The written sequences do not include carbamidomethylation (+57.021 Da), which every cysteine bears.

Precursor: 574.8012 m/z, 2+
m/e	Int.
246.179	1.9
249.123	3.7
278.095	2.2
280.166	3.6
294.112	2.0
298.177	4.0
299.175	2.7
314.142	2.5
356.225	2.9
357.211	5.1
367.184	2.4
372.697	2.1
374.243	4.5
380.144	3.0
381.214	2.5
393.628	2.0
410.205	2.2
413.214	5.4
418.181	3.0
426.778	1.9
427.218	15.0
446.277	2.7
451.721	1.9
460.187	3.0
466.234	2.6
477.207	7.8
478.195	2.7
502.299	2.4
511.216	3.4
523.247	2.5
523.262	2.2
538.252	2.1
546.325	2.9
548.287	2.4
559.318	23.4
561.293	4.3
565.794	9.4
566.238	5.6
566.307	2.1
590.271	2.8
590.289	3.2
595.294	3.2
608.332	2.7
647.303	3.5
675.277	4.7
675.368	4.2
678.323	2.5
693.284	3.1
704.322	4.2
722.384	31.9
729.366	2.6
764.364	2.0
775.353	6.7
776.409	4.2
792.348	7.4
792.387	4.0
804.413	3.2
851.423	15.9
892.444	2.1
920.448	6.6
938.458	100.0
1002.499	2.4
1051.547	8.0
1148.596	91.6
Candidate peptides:
1) PISEYGGAQVK 99%
PTMs: none; Elemental formula: C51H81N13O17; Error: +0.4 ppm; Explained intensity: 72%; Bond coverage: 10 of 10; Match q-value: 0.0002; Source protein: Uncharacterized protein (CCNA_02219, A0A0H3C9A3); Organism: Caulobacter vibrioides; Order not fixed by the main ion series: none
Peak assignments: 246.179 = y(2), 280.166 = y(6)++, 298.177 = b(3), 357.211 = y(3)-NH3, 374.243 = y(3), 380.144 = int. SEY, 427.218 = b(4), 502.299 = y(5), 559.318 = y(6), 565.794 = precursor-H2O++, 590.289 = b(5), 647.303 = b(6), 704.322 = b(7), 722.384 = y(7), 775.353 = b(8), 851.423 = y(8), 920.448 = y(9)-H2O, 938.458 = y(9), 1002.499 = b(10), 1051.547 = y(10), 1148.596 = precursor

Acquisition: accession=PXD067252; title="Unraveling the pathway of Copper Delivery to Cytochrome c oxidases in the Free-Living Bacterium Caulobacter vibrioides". Taxon: Caulobacter vibrioides NA1000. Recorded for this sample: strain: NA1000; material: whole cells. The peptides come from proteins digested with trypsin. The instrument used was timsTOF Pro.